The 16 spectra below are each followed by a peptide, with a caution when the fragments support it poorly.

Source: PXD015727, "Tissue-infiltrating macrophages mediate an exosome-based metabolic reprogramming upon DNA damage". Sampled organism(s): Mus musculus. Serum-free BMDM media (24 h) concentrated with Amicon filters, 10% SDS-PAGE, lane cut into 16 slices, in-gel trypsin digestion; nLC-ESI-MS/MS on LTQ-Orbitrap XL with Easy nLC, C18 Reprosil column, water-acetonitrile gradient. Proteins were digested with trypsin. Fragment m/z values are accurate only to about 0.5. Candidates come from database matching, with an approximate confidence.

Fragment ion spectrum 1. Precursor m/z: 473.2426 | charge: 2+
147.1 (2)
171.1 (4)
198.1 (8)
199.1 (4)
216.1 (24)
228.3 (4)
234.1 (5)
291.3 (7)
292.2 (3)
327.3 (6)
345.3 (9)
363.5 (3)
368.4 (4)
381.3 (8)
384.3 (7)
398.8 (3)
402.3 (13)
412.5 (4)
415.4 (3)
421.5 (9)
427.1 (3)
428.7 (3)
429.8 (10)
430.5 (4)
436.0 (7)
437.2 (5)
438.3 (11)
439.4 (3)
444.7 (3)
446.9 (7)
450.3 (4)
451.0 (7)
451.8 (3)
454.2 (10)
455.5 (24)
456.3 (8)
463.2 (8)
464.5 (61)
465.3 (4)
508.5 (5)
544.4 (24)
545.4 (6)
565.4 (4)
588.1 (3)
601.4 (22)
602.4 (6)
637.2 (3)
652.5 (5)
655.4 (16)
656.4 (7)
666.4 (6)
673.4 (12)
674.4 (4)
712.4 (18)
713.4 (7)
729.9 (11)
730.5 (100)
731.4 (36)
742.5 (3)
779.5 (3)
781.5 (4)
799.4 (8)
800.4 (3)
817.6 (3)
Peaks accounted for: {"y5+": 730.5, "precursor-H2O++": 464.5, "y5+ 13C": 731.4, "b2+": 216.1, "y4+": 544.4, "b5+": 712.4, "b3+": 402.3, "y6++": 429.8, "b2-H2O+": 198.1, "b6+": 799.4, "y3+": 381.3, "b3-H2O+": 384.3, "y4+ 13C": 545.4, "y2+": 234.1, "b4+": 565.4, "b6-H2O+": 781.5, "b6+ 13C": 800.4, "y1+": 147.1}
Match: SKE(cam)YFSK [low, 55%]

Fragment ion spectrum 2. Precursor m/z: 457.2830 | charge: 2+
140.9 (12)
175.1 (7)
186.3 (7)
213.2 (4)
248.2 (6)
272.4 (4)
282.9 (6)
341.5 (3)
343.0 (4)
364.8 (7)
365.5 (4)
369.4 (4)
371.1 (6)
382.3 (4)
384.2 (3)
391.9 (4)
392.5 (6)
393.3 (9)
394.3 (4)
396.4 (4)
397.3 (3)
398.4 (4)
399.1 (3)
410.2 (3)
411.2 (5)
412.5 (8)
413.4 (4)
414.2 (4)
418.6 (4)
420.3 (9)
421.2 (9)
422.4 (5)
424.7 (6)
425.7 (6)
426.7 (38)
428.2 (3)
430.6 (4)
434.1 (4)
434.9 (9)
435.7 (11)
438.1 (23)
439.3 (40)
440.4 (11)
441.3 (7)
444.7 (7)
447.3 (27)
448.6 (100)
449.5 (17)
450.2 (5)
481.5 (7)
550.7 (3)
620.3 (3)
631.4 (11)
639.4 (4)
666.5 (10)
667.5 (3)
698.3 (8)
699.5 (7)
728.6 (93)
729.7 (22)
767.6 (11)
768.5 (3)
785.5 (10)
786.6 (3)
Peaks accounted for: {"precursor-H2O++": 448.6, "y8+": 728.6, "y8+ 13C": 729.7, "y7+": 631.4, "b8+": 767.6, "b7+": 666.5, "b1+": 186.3, "y2+": 248.2, "b8+ 13C": 768.5, "b7+ 13C": 667.5}
Match: (cam)-KPAAAAVTK [low, 45%] or K(cam)PAAAAVTK [very low, 30%]

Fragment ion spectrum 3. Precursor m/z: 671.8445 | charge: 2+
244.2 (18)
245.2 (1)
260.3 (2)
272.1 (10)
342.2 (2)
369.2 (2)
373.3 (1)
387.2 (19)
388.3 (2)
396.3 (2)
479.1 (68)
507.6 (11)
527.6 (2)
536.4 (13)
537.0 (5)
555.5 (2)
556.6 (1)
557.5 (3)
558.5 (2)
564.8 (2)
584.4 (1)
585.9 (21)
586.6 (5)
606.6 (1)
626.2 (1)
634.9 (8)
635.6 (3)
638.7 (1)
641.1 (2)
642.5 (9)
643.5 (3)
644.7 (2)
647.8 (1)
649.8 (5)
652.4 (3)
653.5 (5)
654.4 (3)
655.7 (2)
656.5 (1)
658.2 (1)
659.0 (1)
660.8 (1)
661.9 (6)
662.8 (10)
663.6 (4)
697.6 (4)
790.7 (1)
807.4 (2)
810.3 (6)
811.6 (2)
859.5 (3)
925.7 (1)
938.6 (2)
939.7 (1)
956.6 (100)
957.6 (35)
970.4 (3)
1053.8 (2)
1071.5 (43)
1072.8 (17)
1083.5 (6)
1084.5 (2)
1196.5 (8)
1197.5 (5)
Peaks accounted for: {"y8+": 956.6, "y8++": 479.1, "y9+": 1071.5, "y8+ 13C": 957.6, "y10++": 585.9, "b3+": 387.2, "a2+": 244.2, "y4+": 536.4, "precursor-H2O++": 662.8, "b2+": 272.1, "b10+": 1196.5, "b9+": 1083.5, "b10+ 13C": 1197.5, "y7+": 859.5, "b8+": 970.4, "b6-H2O+": 652.4, "b3-H2O+": 369.2, "b7+": 807.4, "b9+ 13C": 1084.5, "b3+ 13C": 388.3, "y3+": 373.3}
Match: (cam)-DVDPGEHYIIK [medium, 70%] or D(cam)VDPGEHYIIK [very low, 20%]

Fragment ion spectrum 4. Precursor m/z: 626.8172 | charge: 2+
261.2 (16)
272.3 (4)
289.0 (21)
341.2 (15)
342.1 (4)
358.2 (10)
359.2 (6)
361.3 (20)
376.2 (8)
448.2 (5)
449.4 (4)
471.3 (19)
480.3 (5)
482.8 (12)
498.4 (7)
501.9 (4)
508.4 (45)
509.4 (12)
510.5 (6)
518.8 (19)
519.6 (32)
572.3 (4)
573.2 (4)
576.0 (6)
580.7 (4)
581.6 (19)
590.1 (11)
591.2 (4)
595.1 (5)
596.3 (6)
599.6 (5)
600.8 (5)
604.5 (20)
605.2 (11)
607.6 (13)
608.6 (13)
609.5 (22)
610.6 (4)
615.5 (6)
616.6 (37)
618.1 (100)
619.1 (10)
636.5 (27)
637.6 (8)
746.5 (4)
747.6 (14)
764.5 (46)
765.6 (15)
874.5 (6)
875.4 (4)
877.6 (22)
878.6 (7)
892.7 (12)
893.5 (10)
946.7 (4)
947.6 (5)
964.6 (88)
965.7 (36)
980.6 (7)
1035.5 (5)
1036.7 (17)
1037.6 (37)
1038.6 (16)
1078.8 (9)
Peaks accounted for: {"precursor-H2O++": 618.1, "y8+": 964.6, "y6+": 764.5, "y4+": 508.4, "y8+ 13C": 965.7, "y5+": 636.5, "y7+": 877.6, "y3+": 361.3, "b4-H2O+": 471.3, "a2+": 261.2, "y6+ 13C": 765.6, "b7+": 892.7, "y4+ 13C": 509.4, "y8++": 482.8, "b3-H2O+": 358.2, "y5+ 13C": 637.6, "b3+": 376.2, "y7+ 13C": 878.6, "b7-H2O+": 874.5, "y8-NH3+": 947.6, "y6-H2O+": 746.5, "y8-H2O+": 946.7}
Match: (cam)-C(cam)ASIQKFGER [medium, 75%] or (cam)-C(cam)ASLQKFGER [very low, 10%]

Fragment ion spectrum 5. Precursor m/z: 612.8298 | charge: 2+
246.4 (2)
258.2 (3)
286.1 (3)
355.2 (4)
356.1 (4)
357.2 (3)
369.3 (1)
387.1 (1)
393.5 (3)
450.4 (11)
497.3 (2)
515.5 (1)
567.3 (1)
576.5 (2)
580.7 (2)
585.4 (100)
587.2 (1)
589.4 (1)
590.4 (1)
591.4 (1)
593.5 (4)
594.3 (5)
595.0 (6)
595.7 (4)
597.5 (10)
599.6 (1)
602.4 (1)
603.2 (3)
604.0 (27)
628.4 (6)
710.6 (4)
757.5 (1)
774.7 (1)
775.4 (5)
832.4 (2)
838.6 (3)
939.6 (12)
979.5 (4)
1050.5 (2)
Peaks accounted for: {"precursor-H2O++": 604.0, "y8+": 939.6, "y4+": 450.4, "y5+": 597.5, "b5+": 628.4, "b6+": 775.4, "b8+": 979.5, "y6+": 710.6, "y7+": 838.6, "b2+": 286.1, "a2+": 258.2, "y3+": 393.5, "b7+": 832.4, "b4-H2O+": 497.3, "y2+": 246.4}
Match: (cam)-DLTQLFGFAR [medium, 70%]

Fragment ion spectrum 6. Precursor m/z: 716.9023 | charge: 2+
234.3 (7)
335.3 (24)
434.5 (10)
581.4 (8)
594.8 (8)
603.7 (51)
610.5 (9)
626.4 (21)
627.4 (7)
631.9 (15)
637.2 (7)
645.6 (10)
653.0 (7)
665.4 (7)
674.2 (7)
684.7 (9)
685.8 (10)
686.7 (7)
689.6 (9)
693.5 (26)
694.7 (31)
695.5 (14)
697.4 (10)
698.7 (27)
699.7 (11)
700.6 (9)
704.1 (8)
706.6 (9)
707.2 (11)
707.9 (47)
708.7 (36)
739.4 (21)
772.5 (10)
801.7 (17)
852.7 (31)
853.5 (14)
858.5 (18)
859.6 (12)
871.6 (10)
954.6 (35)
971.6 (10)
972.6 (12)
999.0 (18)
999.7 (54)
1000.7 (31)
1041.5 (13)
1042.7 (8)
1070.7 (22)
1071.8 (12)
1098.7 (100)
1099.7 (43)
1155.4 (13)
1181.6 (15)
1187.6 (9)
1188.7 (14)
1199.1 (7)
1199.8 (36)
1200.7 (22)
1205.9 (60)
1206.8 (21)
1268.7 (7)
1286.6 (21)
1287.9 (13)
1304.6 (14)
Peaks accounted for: {"b9+": 1098.7, "y10+": 1205.9, "b8+": 999.7, "y10++": 603.7, "precursor-H2O++": 707.9, "b9+ 13C": 1099.7, "b10+": 1199.8, "b7+": 852.7, "b8+ 13C": 1000.7, "y6+": 694.7, "y3+": 335.3, "b10+ 13C": 1200.7, "y10+ 13C": 1206.8, "b11+": 1286.6, "b6+": 739.4, "b10-H2O+": 1181.6, "y10-NH3+": 1188.7, "y4+": 434.5, "b5+": 610.5, "y5+": 581.4, "y11++": 653.0, "b11-H2O+": 1268.7, "y2+": 234.3}
Match: (cam)-AVPREELFVTSK [fairly high, 85%]

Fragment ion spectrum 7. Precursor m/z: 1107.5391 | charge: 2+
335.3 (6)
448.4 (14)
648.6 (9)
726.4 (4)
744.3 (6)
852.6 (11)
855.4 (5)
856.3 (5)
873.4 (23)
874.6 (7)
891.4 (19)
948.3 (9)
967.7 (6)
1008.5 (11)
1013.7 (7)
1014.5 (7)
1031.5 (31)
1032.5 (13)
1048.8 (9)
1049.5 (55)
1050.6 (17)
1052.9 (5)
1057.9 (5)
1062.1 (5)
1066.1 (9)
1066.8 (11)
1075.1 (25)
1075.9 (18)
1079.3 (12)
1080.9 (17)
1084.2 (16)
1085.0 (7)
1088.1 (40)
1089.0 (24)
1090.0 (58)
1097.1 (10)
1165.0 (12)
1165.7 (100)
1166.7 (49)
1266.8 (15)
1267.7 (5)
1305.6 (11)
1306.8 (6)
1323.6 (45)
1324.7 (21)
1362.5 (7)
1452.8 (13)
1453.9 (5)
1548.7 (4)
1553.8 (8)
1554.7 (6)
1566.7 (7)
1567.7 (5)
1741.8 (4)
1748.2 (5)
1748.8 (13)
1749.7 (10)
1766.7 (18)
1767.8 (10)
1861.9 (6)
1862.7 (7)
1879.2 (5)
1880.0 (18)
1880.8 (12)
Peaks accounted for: {"y11+": 1165.7, "b11+": 1049.5, "y11+ 13C": 1166.7, "y13+": 1323.6, "b11-H2O+": 1031.5, "b9-H2O+": 873.4, "y13+ 13C": 1324.7, "b9+": 891.4, "b18+": 1766.7, "b19+": 1880.0, "b11+ 13C": 1050.6, "y12+": 1266.8, "y4+": 448.4, "b18-H2O+": 1748.8, "b11-H2O+ 13C": 1032.5, "y14+": 1452.8, "b19+ 13C": 1880.8, "y8+": 852.6, "y13-H2O+": 1305.6, "y20++": 1008.5, "b18-H2O+ 13C": 1749.7, "b18+ 13C": 1767.8, "y6+": 648.6, "b10+": 948.3, "y15+": 1553.8, "b16+": 1566.7, "b9-H2O+ 13C": 874.6, "b14+": 1362.5, "y15+ 13C": 1554.7, "y3+": 335.3, "b8-H2O+": 744.3, "b19-H2O+": 1861.9, "y9+": 967.7, "y14+ 13C": 1453.9, "b16+ 13C": 1567.7, "y12+ 13C": 1267.7, "y17+": 1741.8, "b16-H2O+": 1548.7}
Match: (cam)-AASADSTTEGTPTDGFTVLSTK [low, 55%]

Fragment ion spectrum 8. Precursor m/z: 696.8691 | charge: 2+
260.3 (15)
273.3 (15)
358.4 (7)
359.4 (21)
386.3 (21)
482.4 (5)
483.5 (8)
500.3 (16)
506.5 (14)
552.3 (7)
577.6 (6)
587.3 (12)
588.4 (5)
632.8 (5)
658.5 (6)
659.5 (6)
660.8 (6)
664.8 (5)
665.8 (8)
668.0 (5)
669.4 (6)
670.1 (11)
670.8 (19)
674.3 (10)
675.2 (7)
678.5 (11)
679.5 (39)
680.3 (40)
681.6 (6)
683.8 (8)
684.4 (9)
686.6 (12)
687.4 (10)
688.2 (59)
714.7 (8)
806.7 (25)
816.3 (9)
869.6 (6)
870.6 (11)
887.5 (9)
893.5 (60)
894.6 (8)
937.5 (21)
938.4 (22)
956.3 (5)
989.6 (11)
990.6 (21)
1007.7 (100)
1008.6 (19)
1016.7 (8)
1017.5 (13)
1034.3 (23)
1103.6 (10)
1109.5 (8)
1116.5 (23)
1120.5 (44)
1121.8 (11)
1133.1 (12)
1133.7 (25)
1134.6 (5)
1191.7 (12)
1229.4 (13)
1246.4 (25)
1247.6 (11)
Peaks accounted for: {"y9+": 1007.7, "y8+": 893.5, "precursor-H2O++": 688.2, "y10+": 1120.5, "b11+": 1133.7, "y7+": 806.7, "b11-NH3+": 1116.5, "b10+": 1034.3, "b4+": 386.3, "y3+": 359.4, "y9-NH3+": 990.6, "y9+ 13C": 1008.6, "b5+": 500.3, "b3+": 273.3, "y2+": 260.3, "y4+": 506.5, "b10-NH3+": 1017.5, "y11+": 1191.7, "b6+": 587.3, "y9-H2O+": 989.6, "y10-NH3+": 1103.6, "b9+": 887.5, "b8+": 816.3, "b7-NH3+": 684.4, "y8+ 13C": 894.6, "b5-NH3+": 483.5, "a4+": 358.4, "y5+": 577.6, "b9-H2O+": 869.6, "b11+ 13C": 1134.6, "b5-H2O+": 482.4, "b6+ 13C": 588.4}
Match: (cam)-SGALNSNDAFVLK [medium, 70%]

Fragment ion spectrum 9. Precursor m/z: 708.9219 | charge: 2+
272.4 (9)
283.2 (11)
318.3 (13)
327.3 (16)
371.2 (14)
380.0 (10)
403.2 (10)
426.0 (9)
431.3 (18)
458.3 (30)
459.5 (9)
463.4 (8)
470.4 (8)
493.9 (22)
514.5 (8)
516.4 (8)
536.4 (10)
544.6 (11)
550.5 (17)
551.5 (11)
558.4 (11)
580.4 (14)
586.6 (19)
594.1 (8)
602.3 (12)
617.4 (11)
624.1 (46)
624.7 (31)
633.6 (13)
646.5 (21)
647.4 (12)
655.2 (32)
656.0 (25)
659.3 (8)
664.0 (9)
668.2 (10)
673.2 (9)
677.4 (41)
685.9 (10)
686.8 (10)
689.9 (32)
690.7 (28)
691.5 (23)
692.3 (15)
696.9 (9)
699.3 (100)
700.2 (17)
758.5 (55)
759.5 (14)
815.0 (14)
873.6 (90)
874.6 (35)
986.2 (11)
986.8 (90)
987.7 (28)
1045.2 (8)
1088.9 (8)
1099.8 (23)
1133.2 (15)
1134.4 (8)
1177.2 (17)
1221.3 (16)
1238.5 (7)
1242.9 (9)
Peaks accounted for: {"y7+": 873.6, "y8+": 986.8, "y6+": 758.5, "y10++": 624.1, "y7+ 13C": 874.6, "y4+": 458.3, "y8+ 13C": 987.7, "y9+": 1099.8, "y8++": 493.9, "y5+": 586.6, "b4+": 431.3, "y9++": 550.5, "y6+ 13C": 759.5, "b3+": 318.3, "b5+": 544.6, "y6++": 380.0, "y4+ 13C": 459.5, "b11+": 1242.9, "a5+": 516.4}
Match: GLFIIDD(cam)KGILR [medium, 70%]

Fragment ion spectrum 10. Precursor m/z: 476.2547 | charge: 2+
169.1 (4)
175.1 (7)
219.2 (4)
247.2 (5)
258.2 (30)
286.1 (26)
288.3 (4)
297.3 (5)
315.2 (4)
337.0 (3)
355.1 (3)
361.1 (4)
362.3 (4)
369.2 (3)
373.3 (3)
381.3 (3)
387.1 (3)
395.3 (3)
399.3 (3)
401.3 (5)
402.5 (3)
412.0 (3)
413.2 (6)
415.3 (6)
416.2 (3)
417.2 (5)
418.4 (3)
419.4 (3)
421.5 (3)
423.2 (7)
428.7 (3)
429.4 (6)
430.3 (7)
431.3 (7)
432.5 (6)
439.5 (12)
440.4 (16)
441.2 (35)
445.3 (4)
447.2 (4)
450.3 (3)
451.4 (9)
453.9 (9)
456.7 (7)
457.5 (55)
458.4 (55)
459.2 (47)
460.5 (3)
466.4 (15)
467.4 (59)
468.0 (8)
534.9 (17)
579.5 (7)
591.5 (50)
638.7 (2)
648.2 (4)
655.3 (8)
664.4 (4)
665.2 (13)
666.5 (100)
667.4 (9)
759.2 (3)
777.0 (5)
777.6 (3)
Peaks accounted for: {"precursor-H2O++": 467.4, "b3+": 258.2, "y4+": 579.5, "y1+": 175.1, "y2+": 288.3, "b6+": 664.4, "b2-H2O+": 169.1, "y3-NH3+": 399.3, "b4+": 373.3, "b7+": 777.6, "b4-H2O+": 355.1}
Match: EGADYKLR [very low, 20%] or D(cam)LSQYIR [very low, 15%] or (cam)-DLSQYIR [very low, 15%]

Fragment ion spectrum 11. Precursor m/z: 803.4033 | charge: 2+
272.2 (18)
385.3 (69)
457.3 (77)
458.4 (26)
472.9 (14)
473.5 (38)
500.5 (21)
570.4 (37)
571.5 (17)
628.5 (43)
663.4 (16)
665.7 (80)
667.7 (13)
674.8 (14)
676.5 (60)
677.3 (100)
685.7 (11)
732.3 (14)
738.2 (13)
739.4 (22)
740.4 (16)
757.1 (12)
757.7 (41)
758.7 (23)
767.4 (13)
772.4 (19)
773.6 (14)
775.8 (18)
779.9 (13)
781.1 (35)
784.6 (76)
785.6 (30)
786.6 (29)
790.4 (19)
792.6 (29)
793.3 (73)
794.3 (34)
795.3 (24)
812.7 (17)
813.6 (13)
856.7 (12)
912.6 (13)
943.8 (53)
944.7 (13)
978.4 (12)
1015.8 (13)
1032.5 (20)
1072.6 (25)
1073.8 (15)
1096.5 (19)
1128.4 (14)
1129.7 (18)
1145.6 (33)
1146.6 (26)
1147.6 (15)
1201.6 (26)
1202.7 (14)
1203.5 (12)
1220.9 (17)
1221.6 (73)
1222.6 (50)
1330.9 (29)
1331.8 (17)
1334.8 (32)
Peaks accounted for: {"b10+": 1221.6, "y3+": 385.3, "y8+": 943.8, "b10+ 13C": 1222.6, "y5+": 628.5, "y6+": 757.7, "b11+": 1334.8, "y11+": 1330.9, "y10+": 1201.6, "y9+": 1072.6, "y6+ 13C": 758.7, "y12++ or y6-H2O+": 739.4, "y4+": 500.5, "y2+": 272.2, "y11+ 13C": 1331.8, "b5+": 663.4, "y9+ 13C": 1073.8, "b6-H2O+": 732.3, "y10+ 13C": 1202.7, "y8+ 13C": 944.7, "b8+": 978.4, "y7+": 856.7}
Match: (cam)-AFEEESVEKDIPR [medium, 65%]

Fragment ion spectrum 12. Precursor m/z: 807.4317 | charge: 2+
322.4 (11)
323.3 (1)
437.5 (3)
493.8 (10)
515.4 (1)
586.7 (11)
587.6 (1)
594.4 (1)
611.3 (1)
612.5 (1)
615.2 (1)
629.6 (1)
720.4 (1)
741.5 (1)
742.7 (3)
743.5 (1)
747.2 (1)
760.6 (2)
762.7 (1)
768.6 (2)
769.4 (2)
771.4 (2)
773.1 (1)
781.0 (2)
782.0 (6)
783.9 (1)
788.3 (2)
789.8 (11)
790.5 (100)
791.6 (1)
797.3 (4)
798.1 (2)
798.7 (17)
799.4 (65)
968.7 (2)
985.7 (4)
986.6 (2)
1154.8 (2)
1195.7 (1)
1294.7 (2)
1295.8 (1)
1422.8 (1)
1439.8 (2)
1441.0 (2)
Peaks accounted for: no assignments
Match: no peptide assigned

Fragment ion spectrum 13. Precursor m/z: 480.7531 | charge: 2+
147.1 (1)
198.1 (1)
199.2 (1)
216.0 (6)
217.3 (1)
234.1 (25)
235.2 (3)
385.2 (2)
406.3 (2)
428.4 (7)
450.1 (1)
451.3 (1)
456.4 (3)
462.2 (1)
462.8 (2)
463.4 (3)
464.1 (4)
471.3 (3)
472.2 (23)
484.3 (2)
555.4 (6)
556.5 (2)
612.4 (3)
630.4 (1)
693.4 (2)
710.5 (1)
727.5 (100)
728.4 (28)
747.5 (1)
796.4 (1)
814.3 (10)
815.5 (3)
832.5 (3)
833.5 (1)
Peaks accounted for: {"b7+": 727.5, "b7+ 13C": 728.4, "y2+": 234.1, "b8+": 814.3, "b5+": 555.4, "b6+": 612.4, "b8+ 13C": 815.5, "a4+": 456.4, "y4+": 406.3, "b5+ 13C": 556.5, "b4+": 484.3, "b8-H2O+": 796.4}
Match: (cam)-RGNVAGDSK [medium, 70%]

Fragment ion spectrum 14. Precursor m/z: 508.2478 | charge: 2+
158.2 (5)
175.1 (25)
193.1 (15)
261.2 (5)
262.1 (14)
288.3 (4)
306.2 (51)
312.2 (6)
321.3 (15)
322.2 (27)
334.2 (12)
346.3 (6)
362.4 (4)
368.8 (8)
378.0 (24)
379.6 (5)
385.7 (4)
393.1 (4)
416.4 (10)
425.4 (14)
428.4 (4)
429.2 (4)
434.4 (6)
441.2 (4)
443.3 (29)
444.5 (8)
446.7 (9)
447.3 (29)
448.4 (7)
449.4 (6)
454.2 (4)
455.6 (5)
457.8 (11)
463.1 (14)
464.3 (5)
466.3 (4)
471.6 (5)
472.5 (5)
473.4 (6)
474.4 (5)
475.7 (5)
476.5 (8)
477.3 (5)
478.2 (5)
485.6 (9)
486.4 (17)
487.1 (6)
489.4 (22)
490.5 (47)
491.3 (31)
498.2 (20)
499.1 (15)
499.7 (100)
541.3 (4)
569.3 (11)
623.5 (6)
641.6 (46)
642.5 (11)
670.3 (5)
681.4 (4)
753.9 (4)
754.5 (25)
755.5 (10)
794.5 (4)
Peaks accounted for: {"precursor-H2O++": 499.7, "y5+": 641.6, "y4+": 447.3, "y6+": 754.5, "y1+": 175.1, "y6++": 378.0, "y5++": 321.3, "b2+": 262.1, "b4+": 569.3, "y7++": 457.8, "y5+ 13C": 642.5, "y6+ 13C": 755.5, "y4+ 13C": 448.4, "y3+": 346.3, "y5-H2O+": 623.5, "b5+": 670.3, "y1-NH3+": 158.2}
Match: TC(cam)IH(cam)TNGR [fairly high, 90%]

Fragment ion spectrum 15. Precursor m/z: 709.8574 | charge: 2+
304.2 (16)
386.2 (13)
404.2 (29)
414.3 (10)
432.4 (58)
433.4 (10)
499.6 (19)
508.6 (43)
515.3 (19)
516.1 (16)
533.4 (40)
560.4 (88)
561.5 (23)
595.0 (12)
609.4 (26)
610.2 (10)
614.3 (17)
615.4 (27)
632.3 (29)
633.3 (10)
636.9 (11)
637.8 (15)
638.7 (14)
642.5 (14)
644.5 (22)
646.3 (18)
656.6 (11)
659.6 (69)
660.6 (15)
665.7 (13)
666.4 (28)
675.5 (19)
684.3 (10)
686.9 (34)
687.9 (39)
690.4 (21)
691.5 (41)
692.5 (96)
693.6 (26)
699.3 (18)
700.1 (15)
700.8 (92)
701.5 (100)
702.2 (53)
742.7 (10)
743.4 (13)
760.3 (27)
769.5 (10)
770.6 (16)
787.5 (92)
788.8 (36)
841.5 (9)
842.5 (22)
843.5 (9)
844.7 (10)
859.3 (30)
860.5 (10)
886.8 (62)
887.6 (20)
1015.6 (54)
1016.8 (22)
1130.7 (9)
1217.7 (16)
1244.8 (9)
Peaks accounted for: {"y6+": 787.5, "precursor-H2O++": 700.8, "y4+": 560.4, "y5+": 659.6, "y7+": 886.8, "y3+": 432.4, "y8+": 1015.6, "y8++": 508.6, "b5+": 533.4, "b8+": 859.3, "b4+": 404.2, "b6+": 632.3, "b7+": 760.3, "y10++": 609.4, "y4+ 13C": 561.5, "y8+ 13C": 1016.8, "b8-NH3+": 842.5, "y7+ 13C": 887.6, "b5-H2O+": 515.3, "b6-H2O+": 614.3, "y2+": 304.2, "y10+": 1217.7, "y5+ 13C": 660.6, "y11++": 637.8, "y5-NH3+": 642.5, "b7-NH3+": 743.4, "b4-H2O+": 386.2, "y3+ 13C": 433.4, "b6+ 13C": 633.3, "y3-H2O+": 414.3, "y9+": 1130.7, "b8-H2O+": 841.5, "b8-NH3+ 13C": 843.5}
Match: (cam)-SGSDEVQVKQER [low, 50%]

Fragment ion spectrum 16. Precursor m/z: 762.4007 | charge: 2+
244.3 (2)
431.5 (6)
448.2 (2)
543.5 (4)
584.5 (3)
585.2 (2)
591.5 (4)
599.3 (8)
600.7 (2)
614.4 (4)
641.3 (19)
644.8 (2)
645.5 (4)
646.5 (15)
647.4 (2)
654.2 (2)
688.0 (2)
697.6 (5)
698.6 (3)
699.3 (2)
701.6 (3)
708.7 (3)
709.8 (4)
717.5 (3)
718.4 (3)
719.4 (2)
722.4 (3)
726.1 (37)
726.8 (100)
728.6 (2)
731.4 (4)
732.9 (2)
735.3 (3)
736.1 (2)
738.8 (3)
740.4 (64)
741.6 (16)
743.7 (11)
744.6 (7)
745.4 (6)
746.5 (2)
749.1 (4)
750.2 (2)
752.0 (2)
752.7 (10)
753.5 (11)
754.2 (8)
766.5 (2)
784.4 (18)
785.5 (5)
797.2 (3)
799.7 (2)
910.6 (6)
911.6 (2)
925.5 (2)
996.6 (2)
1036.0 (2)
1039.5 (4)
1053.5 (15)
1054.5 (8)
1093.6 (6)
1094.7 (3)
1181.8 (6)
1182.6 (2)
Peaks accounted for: {"y12++": 641.3, "y10+": 1053.5, "precursor-H2O++": 753.5, "y10+ 13C": 1054.5, "y11+": 1181.8, "y11++": 591.5, "y9+": 996.6, "b2+": 244.3, "b6+": 585.2, "y11+ 13C": 1182.6}
Match: (cam)-ADVKGGTLTQYEGK [very low, 30%] or AD(cam)VKGGTLTQYEGK [very low, 5%]